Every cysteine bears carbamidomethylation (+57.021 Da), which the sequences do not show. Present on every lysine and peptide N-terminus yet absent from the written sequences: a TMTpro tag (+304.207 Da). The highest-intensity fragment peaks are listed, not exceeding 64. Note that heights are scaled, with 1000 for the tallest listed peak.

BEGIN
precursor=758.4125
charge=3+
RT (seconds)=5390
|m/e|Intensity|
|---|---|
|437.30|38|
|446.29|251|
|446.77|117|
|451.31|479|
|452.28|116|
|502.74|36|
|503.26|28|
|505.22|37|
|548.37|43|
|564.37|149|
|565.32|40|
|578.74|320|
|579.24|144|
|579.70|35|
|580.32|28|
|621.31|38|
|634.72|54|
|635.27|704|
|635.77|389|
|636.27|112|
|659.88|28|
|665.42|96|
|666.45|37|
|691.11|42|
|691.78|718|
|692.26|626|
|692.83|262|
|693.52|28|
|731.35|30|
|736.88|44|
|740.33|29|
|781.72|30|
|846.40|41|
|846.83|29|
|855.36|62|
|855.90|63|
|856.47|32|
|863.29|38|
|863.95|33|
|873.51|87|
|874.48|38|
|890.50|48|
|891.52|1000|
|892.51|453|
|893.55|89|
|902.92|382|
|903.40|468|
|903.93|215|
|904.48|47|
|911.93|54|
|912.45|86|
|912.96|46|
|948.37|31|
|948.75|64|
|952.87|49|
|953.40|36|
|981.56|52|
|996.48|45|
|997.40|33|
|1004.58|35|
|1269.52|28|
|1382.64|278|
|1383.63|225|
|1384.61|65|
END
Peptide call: M(+15.99)EEVEAM(+15.99)LLPETLK - 0.99
Elemental formula: C87[13C]14H171N17[15N]4O32S2; Theoretical neutral mass: 2272.2192 Da; Mass error: -1.5 ppm; Explained intensity: 54%; Bond coverage: 7 of 13; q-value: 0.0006; Precursor neutral mass: 2272.216 Da; Order taken from the database: M1-M7
Ion assignments: 451.31 y1, 564.37 y2, 665.42 y3, 891.52 y5, 446.29 y5(2+), 1004.58 y6, 578.74 b7(2+), 1269.52 b8, 635.27 b8(2+), 1382.64 b9, 691.78 b9(2+), 740.33 b10(2+), 855.36 b12(2+), 912.45 b13(2+), 873.51 y5-H2O, 731.35 b10-H2O(2+), 565.32 y2+i, 666.45 y3+i, 892.51 y5+i, 1383.63 b9+i

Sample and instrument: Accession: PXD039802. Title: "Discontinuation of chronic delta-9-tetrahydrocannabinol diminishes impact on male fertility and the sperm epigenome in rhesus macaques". The sample analysed here came from Macaca mulatta. Sample conditions: run type: fraction series; material: seminal fluid; mixed conditions: pre-THC, moderate THC, heavy THC and post-discontinuation samples plus pooled reference. Digestion: trypsin. Acquisition was done on Orbitrap Fusion. The fragment scans are low resolution (about ±0.5 m/z).